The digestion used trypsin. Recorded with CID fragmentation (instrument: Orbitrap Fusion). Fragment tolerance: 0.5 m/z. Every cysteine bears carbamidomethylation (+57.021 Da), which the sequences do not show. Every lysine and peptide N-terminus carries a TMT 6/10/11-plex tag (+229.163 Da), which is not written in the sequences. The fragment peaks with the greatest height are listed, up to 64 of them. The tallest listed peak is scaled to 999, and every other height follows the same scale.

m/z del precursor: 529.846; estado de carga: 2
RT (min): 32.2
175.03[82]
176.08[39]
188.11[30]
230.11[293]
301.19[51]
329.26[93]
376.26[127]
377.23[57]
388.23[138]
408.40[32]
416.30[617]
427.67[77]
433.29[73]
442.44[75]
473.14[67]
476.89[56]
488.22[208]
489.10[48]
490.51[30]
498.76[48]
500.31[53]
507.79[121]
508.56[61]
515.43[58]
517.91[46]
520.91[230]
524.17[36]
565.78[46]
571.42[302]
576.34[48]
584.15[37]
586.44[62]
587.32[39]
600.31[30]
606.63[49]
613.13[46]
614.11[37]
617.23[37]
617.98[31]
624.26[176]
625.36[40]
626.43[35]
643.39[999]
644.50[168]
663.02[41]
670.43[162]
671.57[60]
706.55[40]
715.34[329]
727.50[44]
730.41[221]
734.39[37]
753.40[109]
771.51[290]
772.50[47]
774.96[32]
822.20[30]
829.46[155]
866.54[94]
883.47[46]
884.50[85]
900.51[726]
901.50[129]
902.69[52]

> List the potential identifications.
VLEVTLR
Chance of being right: 0.99
Lower-ranked matches: none found

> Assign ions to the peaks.
175.03	y1
301.19	a1
329.26	b1
442.44	b2
488.22	y4
489.10	y4 13C
520.91	precursor-H2O++
571.42	b3
600.31	y5-NH3
617.23	y5
670.43	b4
671.57	b4 13C
730.41	y6
753.40	b5-H2O
771.51	b5
772.50	b5 13C
866.54	b6-H2O
884.50	b6

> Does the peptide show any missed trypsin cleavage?
No missed cleavages.

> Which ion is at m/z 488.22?
It is y4 at m/z 488.22: the last 4 residues (VTLR), charge 1+.

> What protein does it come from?
KHG/KDPG aldolase (eda, P0A957), residues 43 to 49.